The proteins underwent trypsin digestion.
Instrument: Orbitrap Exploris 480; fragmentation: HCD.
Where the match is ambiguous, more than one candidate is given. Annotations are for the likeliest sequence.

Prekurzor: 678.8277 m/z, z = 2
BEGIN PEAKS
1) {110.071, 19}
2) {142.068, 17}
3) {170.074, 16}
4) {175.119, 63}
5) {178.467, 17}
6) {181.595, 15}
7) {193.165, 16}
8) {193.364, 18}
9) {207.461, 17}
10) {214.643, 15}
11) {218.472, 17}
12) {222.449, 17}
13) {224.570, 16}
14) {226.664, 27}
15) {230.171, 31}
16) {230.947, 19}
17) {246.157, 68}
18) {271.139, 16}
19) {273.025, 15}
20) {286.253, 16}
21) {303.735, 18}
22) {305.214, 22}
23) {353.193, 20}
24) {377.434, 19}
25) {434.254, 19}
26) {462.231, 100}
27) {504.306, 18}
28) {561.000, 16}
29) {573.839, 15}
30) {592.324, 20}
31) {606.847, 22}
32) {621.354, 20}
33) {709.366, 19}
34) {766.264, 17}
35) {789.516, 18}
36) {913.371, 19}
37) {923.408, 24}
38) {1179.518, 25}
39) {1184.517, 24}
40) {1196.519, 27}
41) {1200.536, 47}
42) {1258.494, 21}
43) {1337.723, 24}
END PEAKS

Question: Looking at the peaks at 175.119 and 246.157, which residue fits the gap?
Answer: Observed difference: 71.038. Matching residue: alanine (A). Residue mass: 71.037.

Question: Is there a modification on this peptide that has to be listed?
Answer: Yes, the peptide carries a TMTpro tag on the N-terminus.

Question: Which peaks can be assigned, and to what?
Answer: y4 at 462.23 | y2 at 246.16 | y1 at 175.12 | y9 at 923.41 | tag ion at 305.21 | b1 at 434.25 | b4 at 709.37

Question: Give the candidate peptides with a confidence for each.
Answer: (+304.21)-ESSTADSEAR
ID confidence: confident, 99%

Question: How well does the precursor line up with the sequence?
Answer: The calculated m/z is 678.8317, so the error is -6.0 ppm.

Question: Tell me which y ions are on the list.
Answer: y1, y2, y4 and y9.